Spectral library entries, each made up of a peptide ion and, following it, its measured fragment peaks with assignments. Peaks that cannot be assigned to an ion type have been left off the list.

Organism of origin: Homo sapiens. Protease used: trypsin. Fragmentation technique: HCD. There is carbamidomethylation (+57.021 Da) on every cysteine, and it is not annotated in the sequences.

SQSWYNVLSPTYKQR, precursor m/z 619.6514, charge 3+
136.076	10	Y immonium
159.093	12	W immonium
175.120	6	y(1)
186.125	6	int NV-CO
198.089	9	b(2)-H2O
199.073	25	b(2)-NH3
214.120	5	int NV
216.099	100	b(2)
246.125	6	int SW-CO
274.120	20	int SW
278.115	16	int YN
285.124	7	b(3)-H2O
286.103	8	b(3)-NH3
303.132	17	b(3)
303.178	5	y(2)
377.184	12	int YNV
396.724	10	y(6)²⁺
431.279	6	y(3)
440.241	10	y(7)²⁺
464.194	5	int WYN
471.201	8	b(4)-H2O
496.784	6	y(8)²⁺
551.227	6	int SWYN
594.337	7	y(4)
603.340	11	y(10)²⁺
676.355	4	y(11)-NH3²⁺
684.871	29	y(11)²⁺
695.386	4	y(5)
777.910	21	y(12)²⁺
792.441	57	y(6)
812.922	10	y(13)-NH3²⁺
821.428	85	y(13)²⁺
821.929	97	y(13)²⁺+i
876.938	5	y(14)-NH3²⁺
879.473	67	y(7)
992.557	51	y(8)
1091.623	7	y(9)
1205.667	7	y(10)
Est. probability: 99%

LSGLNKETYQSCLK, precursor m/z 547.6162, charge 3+
101.071	15	Q immonium
102.055	18	E immonium
129.102	100	y(1)-H2O
130.086	26	y(1)-NH3
136.075	81	Y immonium
147.113	42	y(1)
173.128	48	a(2)
183.113	11	b(2)-H2O
201.123	40	b(2)
240.134	15	b(3)-H2O
258.145	17	b(3)
260.197	16	y(2)
507.259	32	y(4)
618.289	6	y(5)-NH3
635.314	16	y(5)
635.804	15	y(10)²⁺
720.862	24	y(12)²⁺
755.864	13	y(13)-NH3²⁺
764.373	48	y(13)²⁺
798.374	13	y(6)
899.427	22	y(7)
1028.467	27	y(8)
Est. probability: 99%